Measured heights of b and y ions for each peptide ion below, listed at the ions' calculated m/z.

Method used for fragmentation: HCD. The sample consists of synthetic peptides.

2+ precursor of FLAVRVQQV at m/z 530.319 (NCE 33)
m/z 118.0863 (I 20) = y1+,
m/z 246.1448 (I 30) = y2+,
m/z 261.1598 (I 200) = b2+,
m/z 332.1969 (I 50) = b3+,
m/z 587.3664 (I 50) = b5+,
m/z 629.3729 (I 90) = y5+,
m/z 686.4348 (I 20) = b6+,
m/z 728.4413 (I 160) = y6+,
m/z 799.4785 (I 999) = y7+,
m/z 814.4934 (I 120) = b7+,
m/z 912.5625 (I 120) = y8+,
m/z 942.5519 (I 30) = b8+

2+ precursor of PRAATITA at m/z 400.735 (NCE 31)
m/z 191.1026 (I 699) = y2+,
m/z 249.1452 (I 40) = b5++,
m/z 254.1611 (I 90) = b2+,
m/z 325.1983 (I 20) = b3+,
m/z 356.2110 (I 70) = b7++,
m/z 396.2354 (I 90) = b4+,
m/z 497.2831 (I 999) = b5+,
m/z 610.3671 (I 809) = b6+,
m/z 711.4148 (I 50) = b7+

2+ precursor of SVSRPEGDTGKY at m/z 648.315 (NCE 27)
m/z 182.0812 (I 70) = y1+,
m/z 187.1077 (I 110) = b2+,
m/z 310.1761 (I 170) = y2+,
m/z 367.1976 (I 90) = y3+,
m/z 430.2408 (I 170) = b4+,
m/z 465.2198 (I 30) = b9++,
m/z 468.2453 (I 450) = y4+,
m/z 493.7305 (I 20) = b10++,
m/z 555.2647 (I 80) = y10++,
m/z 557.7780 (I 340) = b11++,
m/z 640.2937 (I 130) = y6+,
m/z 656.3362 (I 140) = b6+,
m/z 713.3577 (I 40) = b7+,
m/z 828.3846 (I 869) = b8+,
m/z 866.3890 (I 90) = y8+,
m/z 929.4323 (I 519) = b9+,
m/z 986.4537 (I 999) = b10+,
m/z 1109.5222 (I 80) = y10+,
m/z 1114.5487 (I 100) = b11+

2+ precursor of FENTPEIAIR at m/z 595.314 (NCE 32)
m/z 175.1190 (I 140) = y1+,
m/z 277.1183 (I 340) = b2+,
m/z 288.2030 (I 20) = y2+,
m/z 349.7134 (I 130) = y6++,
m/z 359.2401 (I 100) = y3+,
m/z 391.1612 (I 80) = b3+,
m/z 400.2372 (I 10) = y7++,
m/z 472.3242 (I 110) = y4+,
m/z 492.2089 (I 50) = b4+,
m/z 601.3668 (I 70) = y5+,
m/z 698.4196 (I 999) = y6+,
m/z 799.4672 (I 170) = y7+,
m/z 913.5101 (I 500) = y8+,
m/z 1042.5527 (I 60) = y9+

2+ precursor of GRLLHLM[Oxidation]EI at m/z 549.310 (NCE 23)
m/z 132.1019 (I 40) = y1+,
m/z 345.7241 (I 70) = b6++,
m/z 408.1799 (I 210) = y3+,
m/z 419.2418 (I 480) = b7++,
m/z 440.2980 (I 180) = b4+,
m/z 483.7631 (I 999) = b8++,
m/z 521.2640 (I 180) = y4+,
m/z 577.3569 (I 340) = b5+,
m/z 658.3229 (I 170) = y5+,
m/z 690.4410 (I 360) = b6+,
m/z 837.4764 (I 100) = b7+

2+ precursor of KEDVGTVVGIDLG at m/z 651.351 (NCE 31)
m/z 189.1234 (I 390) = y2+,
m/z 258.1448 (I 50) = b2+,
m/z 304.1503 (I 130) = y3+,
m/z 365.1925 (I 50) = b7++,
m/z 373.1718 (I 60) = b3+,
m/z 414.7267 (I 60) = b8++,
m/z 417.2344 (I 10) = y4+,
m/z 443.2375 (I 140) = b9++,
m/z 472.2402 (I 160) = b4+,
m/z 474.2558 (I 40) = y5+,
m/z 499.7795 (I 30) = b10++,
m/z 529.2617 (I 40) = b5+,
m/z 557.2930 (I 40) = b11++,
m/z 573.3243 (I 90) = y6+,
m/z 613.8350 (I 10) = b12++,
m/z 630.3093 (I 160) = b6+,
m/z 729.3777 (I 559) = b7+,
m/z 828.4462 (I 579) = b8+,
m/z 830.4618 (I 30) = y9+,
m/z 885.4677 (I 529) = b9+,
m/z 998.5517 (I 260) = b10+,
m/z 1113.5786 (I 999) = b11+

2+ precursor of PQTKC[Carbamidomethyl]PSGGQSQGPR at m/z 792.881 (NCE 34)
m/z 226.1186 (I 290) = b2+,
m/z 327.1663 (I 190) = b3+,
m/z 329.1932 (I 20) = y3+,
m/z 455.2613 (I 50) = b4+,
m/z 544.2838 (I 20) = y5+,
m/z 565.7540 (I 40) = y11++,
m/z 615.2919 (I 50) = b5+,
m/z 629.8015 (I 30) = y12++,
m/z 672.3423 (I 20) = y6+,
m/z 680.3253 (I 60) = y13++,
m/z 729.3638 (I 30) = y7+,
m/z 786.3853 (I 70) = y8+,
m/z 873.4173 (I 40) = y9+,
m/z 970.4701 (I 999) = y10+,
m/z 1130.5007 (I 450) = y11+,
m/z 1258.5957 (I 130) = y12+,
m/z 1359.6434 (I 190) = y13+,
m/z 1487.7019 (I 20) = y14+

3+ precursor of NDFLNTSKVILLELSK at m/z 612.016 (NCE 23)
m/z 230.0771 (I 250) = b2+,
m/z 234.1448 (I 20) = y2+,
m/z 295.1814 (I 10) = y5++,
m/z 347.2289 (I 20) = y3+,
m/z 351.7234 (I 30) = y6++,
m/z 377.1456 (I 120) = b3+,
m/z 408.2655 (I 30) = y7++,
m/z 460.7273 (I 40) = b8++,
m/z 476.2715 (I 60) = y4+,
m/z 490.2296 (I 30) = b4+,
m/z 510.2614 (I 60) = b9++,
m/z 565.3632 (I 20) = y10++,
m/z 566.8035 (I 70) = b10++,
m/z 589.3555 (I 160) = y5+,
m/z 604.2725 (I 10) = b5+,
m/z 615.8870 (I 50) = y11++,
m/z 623.3455 (I 40) = b11++,
m/z 672.9085 (I 250) = y12++,
m/z 679.8876 (I 20) = b12++,
m/z 702.4396 (I 300) = y6+,
m/z 729.4505 (I 440) = y13++,
m/z 744.4089 (I 20) = b13++,
m/z 800.9509 (I 10) = b14++,
m/z 802.9847 (I 999) = y14++,
m/z 815.5237 (I 130) = y7+,
m/z 860.4982 (I 180) = y15++,
m/z 914.5921 (I 30) = y8+,
m/z 920.4472 (I 40) = b8+,
m/z 1019.5156 (I 90) = b9+,
m/z 1132.5997 (I 40) = b10+

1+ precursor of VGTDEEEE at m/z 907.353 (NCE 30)
m/z 277.1030 (I 632) = y2+,
m/z 373.1718 (I 918) = b4+,
m/z 502.2144 (I 918) = b5+,
m/z 631.2570 (I 999) = b6+,
m/z 760.2996 (I 877) = b7+

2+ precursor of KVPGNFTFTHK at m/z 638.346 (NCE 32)
m/z 147.1128 (I 83) = y1+,
m/z 228.1707 (I 166) = b2+,
m/z 284.1717 (I 83) = y2+,
m/z 385.2194 (I 69) = y3+,
m/z 476.2378 (I 28) = y8++,
m/z 524.7642 (I 999) = y9++,
m/z 532.2878 (I 69) = y4+,
m/z 574.2984 (I 55) = y10++,
m/z 633.3355 (I 97) = y5+,
m/z 780.4039 (I 69) = y6+,
m/z 894.4468 (I 83) = y7+,
m/z 951.4683 (I 180) = y8+,
m/z 992.5200 (I 14) = b9+,
m/z 1048.5210 (I 971) = y9+,
m/z 1147.5895 (I 55) = y10+

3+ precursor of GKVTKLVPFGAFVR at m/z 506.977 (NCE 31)
m/z 175.1190 (I 210) = y1+,
m/z 186.1237 (I 280) = b2+,
m/z 274.1874 (I 40) = y2+,
m/z 285.1921 (I 110) = b3+,
m/z 314.2130 (I 40) = b6++,
m/z 348.6950 (I 10) = y6++,
m/z 363.7473 (I 110) = b7++,
m/z 386.2398 (I 60) = b4+,
m/z 397.2214 (I 839) = y7++,
m/z 412.2737 (I 60) = b8++,
m/z 421.2558 (I 120) = y3+,
m/z 446.7556 (I 30) = y8++,
m/z 485.8078 (I 30) = b9++,
m/z 492.2929 (I 110) = y4+,
m/z 514.3348 (I 80) = b5+,
m/z 549.3143 (I 869) = y5+,
m/z 567.3452 (I 60) = y10++,
m/z 617.8690 (I 50) = y11++,
m/z 623.3713 (I 30) = b12++,
m/z 627.4188 (I 140) = b6+,
m/z 667.4032 (I 130) = y12++,
m/z 696.3828 (I 490) = y6+,
m/z 726.4872 (I 230) = b7+,
m/z 793.4355 (I 999) = y7+,
m/z 892.5040 (I 90) = y8+,
m/z 1005.5880 (I 50) = y9+

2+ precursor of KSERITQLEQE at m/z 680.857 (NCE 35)
m/z 148.0604 (I 506) = y1+,
m/z 216.1343 (I 26) = b2+,
m/z 276.1190 (I 376) = y2+,
m/z 307.6847 (I 13) = b5++,
m/z 345.1768 (I 78) = b3+,
m/z 358.2085 (I 65) = b6++,
m/z 405.1616 (I 52) = y3+,
m/z 422.2378 (I 415) = b7++,
m/z 478.7798 (I 428) = b8++,
m/z 501.2780 (I 233) = b4+,
m/z 543.3011 (I 454) = b9++,
m/z 607.3304 (I 246) = b10++,
m/z 614.3621 (I 117) = b5+,
m/z 715.4097 (I 208) = b6+,
m/z 843.4683 (I 623) = b7+,
m/z 956.5524 (I 454) = b8+,
m/z 1085.5950 (I 999) = b9+,
m/z 1145.5797 (I 39) = y9+,
m/z 1213.6536 (I 52) = b10+,
m/z 1232.6117 (I 324) = y10+

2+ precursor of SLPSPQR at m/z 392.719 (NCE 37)
m/z 175.1190 (I 380) = y1+,
m/z 201.1234 (I 90) = b2+,
m/z 292.6612 (I 90) = y5++,
m/z 303.1775 (I 70) = y2+,
m/z 400.2303 (I 969) = y3+,
m/z 487.2623 (I 719) = y4+,
m/z 584.3151 (I 999) = y5+

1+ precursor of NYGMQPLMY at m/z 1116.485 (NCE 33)
m/z 182.0812 (I 60) = y1+,
m/z 278.1135 (I 809) = b2+,
m/z 313.1216 (I 649) = y2+,
m/z 335.1350 (I 999) = b3+,
m/z 426.2057 (I 80) = y3+,
m/z 466.1755 (I 260) = b4+,
m/z 523.2585 (I 719) = y4+,
m/z 594.2341 (I 130) = b5+,
m/z 651.3171 (I 40) = y5+,
m/z 691.2868 (I 40) = b6+,
m/z 804.3709 (I 60) = b7+,
m/z 935.4114 (I 30) = b8+